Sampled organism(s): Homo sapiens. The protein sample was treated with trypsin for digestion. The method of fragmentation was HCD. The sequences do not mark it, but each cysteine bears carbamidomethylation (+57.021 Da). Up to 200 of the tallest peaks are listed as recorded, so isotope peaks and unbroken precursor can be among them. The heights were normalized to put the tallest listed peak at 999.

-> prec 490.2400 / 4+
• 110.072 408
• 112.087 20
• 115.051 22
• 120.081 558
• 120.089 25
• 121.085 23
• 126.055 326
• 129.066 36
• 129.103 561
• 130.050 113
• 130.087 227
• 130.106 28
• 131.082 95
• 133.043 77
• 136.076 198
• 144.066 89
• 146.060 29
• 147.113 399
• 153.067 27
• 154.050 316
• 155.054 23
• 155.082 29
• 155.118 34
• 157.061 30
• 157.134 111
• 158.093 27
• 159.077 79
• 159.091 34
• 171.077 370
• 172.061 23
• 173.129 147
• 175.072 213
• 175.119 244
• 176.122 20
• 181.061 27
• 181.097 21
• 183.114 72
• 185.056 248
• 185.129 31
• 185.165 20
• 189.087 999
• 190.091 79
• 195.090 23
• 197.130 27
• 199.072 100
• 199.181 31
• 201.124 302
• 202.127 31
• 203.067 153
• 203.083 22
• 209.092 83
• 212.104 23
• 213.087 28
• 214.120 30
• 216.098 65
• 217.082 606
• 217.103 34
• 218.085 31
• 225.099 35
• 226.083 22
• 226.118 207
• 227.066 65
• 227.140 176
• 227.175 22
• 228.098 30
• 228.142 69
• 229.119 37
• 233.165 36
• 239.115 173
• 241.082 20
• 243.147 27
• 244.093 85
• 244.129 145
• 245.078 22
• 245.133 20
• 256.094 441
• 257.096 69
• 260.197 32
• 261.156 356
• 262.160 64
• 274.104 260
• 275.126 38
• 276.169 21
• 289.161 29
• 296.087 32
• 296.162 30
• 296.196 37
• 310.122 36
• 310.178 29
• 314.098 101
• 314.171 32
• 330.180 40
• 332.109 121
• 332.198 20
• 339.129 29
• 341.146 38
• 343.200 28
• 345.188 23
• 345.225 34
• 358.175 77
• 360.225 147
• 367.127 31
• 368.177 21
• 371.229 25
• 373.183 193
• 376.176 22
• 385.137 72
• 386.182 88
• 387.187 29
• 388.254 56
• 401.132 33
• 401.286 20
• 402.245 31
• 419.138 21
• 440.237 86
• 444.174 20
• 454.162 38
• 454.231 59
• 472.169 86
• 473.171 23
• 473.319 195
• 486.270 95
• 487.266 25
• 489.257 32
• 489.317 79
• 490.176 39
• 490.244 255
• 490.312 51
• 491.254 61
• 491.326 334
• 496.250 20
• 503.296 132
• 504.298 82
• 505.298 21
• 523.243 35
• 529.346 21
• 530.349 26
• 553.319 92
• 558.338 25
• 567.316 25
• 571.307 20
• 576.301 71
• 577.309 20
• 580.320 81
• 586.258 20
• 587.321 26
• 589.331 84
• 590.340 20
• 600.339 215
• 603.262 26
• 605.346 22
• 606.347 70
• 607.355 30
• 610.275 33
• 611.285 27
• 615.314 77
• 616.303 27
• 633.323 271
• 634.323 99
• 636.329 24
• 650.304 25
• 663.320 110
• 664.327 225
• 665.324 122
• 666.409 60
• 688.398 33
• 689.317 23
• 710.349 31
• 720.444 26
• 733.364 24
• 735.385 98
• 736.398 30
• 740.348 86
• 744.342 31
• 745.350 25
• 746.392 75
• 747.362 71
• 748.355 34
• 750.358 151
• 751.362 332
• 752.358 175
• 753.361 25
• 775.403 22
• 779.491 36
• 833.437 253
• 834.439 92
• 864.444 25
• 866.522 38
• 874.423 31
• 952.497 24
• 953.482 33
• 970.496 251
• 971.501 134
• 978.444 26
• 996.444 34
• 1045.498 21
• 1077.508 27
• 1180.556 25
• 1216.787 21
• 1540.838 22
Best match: SEDSALFTHHSLGSEVNK
Confidence: 0.99
Modified residues: none; Calculated monoisotopic mass: 1956.9177 Da; Precursor mass error: +6.7 ppm; Cleavages seen: 11 of 17; Observed mass: 1956.931 Da
Peak annotations: 189.087 = a(2), 217.082 = b(2), 129.103 = y(1)-H2O, 120.081 = imm. F, 256.094 = DSA-H2O internal, 110.072 = imm. H, 147.113 = y(1), 261.156 = y(2), 633.323 = y(6), 274.104 = DSA internal, 833.437 = y(8), 970.496 = y(9), 130.087 = y(1)-NH3, 360.225 = y(3), 244.129 = y(2)-NH3, 971.501 = y(9) iso1, 332.109 = b(3), 314.098 = b(3)-H2O, 199.072 = b(2)-H2O, 634.323 = y(6) iso1, 131.082 = y(2)++, 834.439 = y(8) iso1, 386.182 = FTH internal, 472.169 = b(5)-H2O, 190.091 = a(2) iso1, 615.314 = y(6)-H2O, 576.301 = y(5), 257.096 = DSA-H2O internal iso1, 262.160 = y(2) iso1, 523.243 = FTHH internal, 401.132 = b(4)-H2O, 953.482 = y(9)-NH3, 218.085 = b(2) iso1, 387.187 = DSAL internal, 130.106 = y(1)-H2O iso1, 343.200 = y(3)-NH3, 243.147 = y(2)-H2O, 603.262 = b(6), 952.497 = y(9)-H2O, 121.085 = imm. F iso1, 473.171 = b(5)-H2O iso1, 376.176 = THH internal, 419.138 = b(4), 245.133 = y(2)-NH3 iso1, 332.198 = ALF internal, 577.309 = y(5) iso1